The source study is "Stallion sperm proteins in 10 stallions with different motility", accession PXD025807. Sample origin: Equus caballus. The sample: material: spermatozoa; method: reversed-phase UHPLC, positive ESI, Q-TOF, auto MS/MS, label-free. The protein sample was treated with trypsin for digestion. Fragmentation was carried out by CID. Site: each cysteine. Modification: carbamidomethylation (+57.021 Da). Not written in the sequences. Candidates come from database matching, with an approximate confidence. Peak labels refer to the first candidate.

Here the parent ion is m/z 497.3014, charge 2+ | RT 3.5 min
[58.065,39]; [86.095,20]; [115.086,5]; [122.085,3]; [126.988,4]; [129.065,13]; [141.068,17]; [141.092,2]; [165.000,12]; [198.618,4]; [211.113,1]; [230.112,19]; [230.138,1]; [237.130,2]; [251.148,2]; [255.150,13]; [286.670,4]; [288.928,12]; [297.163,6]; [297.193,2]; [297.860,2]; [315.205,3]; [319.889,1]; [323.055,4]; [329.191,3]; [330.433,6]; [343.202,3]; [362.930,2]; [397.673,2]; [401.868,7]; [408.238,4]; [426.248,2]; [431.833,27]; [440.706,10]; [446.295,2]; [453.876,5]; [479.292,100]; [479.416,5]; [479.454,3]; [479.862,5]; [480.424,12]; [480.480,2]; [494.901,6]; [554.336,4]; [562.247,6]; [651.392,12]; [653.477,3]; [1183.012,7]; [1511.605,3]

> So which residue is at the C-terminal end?
It is arginine (R).

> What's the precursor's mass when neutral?
992.588 Da, from (m/z − 1.00728) × 2.

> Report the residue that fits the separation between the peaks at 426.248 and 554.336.
Observed difference: 128.088. Matching residue: lysine (K). Residue mass: 128.095.

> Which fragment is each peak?
mz,ion
86.095,immonium L/I
129.065,b2
230.112,b3
329.191,y3
426.248,y4
554.336,y5
651.392,y6

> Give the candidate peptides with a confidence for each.
AGTIPKPGPR
Chance of being right: 0.90
Not ruled out: none found

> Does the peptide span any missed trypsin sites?
Missed sites: 0.

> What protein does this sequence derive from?
NADH dehydrogenase [ubiquinone] flavoprotein 2, mitochondrial (NDUFV2, A0A9L0RXB1), residues 225 to 234.